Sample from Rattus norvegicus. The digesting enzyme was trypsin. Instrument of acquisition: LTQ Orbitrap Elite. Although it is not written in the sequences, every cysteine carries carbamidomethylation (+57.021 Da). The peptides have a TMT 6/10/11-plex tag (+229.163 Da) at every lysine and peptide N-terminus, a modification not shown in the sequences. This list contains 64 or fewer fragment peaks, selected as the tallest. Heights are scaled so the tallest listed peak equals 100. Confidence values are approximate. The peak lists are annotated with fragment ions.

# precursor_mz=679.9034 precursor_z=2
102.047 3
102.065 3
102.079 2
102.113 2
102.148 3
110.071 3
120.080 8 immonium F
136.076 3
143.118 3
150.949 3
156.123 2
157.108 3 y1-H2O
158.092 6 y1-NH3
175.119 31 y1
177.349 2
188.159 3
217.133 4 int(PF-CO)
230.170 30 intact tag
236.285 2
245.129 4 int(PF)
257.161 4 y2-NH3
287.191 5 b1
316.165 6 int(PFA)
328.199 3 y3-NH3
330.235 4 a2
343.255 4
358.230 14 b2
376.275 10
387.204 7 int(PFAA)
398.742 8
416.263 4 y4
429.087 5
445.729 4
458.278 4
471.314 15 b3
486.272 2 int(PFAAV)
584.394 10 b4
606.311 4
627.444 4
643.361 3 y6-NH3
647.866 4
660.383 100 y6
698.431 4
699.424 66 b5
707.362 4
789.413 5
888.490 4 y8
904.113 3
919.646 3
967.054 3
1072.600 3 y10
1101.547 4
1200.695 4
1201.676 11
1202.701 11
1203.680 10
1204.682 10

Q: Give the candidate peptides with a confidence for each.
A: GALLDPFAAVR
Conf.: secure, 99%

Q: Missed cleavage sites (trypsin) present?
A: Count: 0.